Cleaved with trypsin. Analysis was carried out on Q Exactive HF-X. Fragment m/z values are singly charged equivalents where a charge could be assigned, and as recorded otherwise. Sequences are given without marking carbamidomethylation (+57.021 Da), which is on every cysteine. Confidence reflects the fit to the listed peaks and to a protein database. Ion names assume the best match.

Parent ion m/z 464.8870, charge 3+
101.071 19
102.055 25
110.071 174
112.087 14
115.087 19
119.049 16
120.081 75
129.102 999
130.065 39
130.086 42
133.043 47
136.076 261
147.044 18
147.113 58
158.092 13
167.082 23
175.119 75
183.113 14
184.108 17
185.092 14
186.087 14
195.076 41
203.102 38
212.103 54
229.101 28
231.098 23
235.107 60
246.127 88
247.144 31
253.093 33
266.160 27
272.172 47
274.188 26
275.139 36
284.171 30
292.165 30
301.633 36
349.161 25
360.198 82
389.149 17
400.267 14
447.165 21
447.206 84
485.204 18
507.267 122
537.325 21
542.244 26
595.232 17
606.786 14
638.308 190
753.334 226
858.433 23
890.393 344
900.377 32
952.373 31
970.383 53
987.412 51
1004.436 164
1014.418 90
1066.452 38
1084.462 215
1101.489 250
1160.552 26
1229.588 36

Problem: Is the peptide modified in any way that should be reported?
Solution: None to report.

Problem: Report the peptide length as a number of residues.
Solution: 11 residues long.

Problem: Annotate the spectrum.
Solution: y7 890.393, immonium Y 136.076, y9 1101.489, y6 753.334, y9-NH3 1084.462, y5 638.308, immonium H 110.071, y8 1004.436, y4 507.267, y3 360.198, immonium F 120.081, y1 175.119, internal PN 212.103, y8-NH3 987.412, y10 1229.588, b2-NH3 275.139, internal HD 253.093, b2 292.165, y9-H2O(2+) 542.244, internal PNH 349.161, immonium Q 101.071, internal PN-CO 184.108, internal PNHDM 595.232, y10-NH3(2+) 606.786, immonium R-NH3 112.087, internal GQ 186.087, y1-NH3 158.092

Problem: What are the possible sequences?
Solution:
1) YKPNHDMFGQR: firm, 99%

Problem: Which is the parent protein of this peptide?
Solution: Secretogranin-1 (XELAEV_18026075mg, A0A974HIM7), residues 254 to 264.